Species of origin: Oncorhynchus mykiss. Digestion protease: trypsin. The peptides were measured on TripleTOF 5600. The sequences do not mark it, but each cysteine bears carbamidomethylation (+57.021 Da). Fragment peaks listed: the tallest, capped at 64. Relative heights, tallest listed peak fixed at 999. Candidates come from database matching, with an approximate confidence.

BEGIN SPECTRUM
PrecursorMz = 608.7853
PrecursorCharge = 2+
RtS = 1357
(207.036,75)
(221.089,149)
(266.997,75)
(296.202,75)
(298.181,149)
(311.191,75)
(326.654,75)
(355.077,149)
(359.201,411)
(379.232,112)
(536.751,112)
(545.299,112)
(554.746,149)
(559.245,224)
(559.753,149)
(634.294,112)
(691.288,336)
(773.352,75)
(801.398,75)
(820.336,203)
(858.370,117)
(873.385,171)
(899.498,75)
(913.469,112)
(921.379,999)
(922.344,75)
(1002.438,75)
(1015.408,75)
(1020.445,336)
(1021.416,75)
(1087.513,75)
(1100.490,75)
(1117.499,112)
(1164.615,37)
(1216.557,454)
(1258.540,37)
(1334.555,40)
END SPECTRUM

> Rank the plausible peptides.
VPVTEGCDPSR
Estimated confidence: confident
Next best: nothing close

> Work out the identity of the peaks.
ion	m/z
b3	296.202
y3	359.201
b4-H2O	379.232
y10++	559.245
y6	691.288
y7	820.336
b8	858.370
y8	921.379
y9-H2O	1002.438
y9	1020.445
y10	1117.499